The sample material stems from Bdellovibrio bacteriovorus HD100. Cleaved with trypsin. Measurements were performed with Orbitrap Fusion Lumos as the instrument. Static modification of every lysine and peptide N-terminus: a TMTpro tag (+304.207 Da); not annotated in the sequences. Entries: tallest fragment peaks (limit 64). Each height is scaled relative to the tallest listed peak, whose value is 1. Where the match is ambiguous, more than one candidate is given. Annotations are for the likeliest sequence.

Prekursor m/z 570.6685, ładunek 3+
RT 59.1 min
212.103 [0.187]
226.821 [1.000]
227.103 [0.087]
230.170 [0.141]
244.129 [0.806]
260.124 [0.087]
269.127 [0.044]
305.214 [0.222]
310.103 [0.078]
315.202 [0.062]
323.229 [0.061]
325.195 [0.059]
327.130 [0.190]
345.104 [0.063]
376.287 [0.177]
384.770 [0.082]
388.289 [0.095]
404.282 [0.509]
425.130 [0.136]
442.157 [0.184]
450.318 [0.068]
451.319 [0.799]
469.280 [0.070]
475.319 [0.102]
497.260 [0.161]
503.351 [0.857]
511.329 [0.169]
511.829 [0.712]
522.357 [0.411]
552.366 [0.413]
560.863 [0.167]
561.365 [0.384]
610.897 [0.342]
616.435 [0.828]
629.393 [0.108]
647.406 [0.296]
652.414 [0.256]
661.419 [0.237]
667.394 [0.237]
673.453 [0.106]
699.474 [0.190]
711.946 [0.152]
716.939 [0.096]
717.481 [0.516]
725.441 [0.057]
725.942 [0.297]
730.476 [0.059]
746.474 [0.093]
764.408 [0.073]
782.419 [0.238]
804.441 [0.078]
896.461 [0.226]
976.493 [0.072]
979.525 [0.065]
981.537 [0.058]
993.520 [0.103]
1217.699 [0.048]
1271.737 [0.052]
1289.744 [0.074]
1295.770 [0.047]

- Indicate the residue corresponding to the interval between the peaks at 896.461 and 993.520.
  Gap of 97.059 observed, consistent with residue mass 97.053 for proline (P).

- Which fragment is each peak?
  212.103 (internal PN), 305.214 (tag ion), 325.195 (y3-H2O^2), 327.130 (internal PND), 345.104 (internal NDD), 376.287 (a1), 404.282 (b1), 442.157 (internal PNDD), 451.319 (y1), 497.260 (y6^2), 503.351 (b2), 552.366 (y2), 616.435 (b3), 667.394 (y3), 699.474 (b4-H2O), 717.481 (b4), 764.408 (y4-H2O), 782.419 (y4), 896.461 (y5), 976.493 (y6-NH3), 993.520 (y6)

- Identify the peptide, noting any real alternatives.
  VVLTPNDDTK 0.99

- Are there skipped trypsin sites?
  Zero missed sites.

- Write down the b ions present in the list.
  b1, b2, b3 and b4.

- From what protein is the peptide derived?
  Large ribosomal subunit protein uL6 (rplF, Q6MJ27), residues 51 to 60.

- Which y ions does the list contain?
  y1, y2, y3, y4, y5 and y6.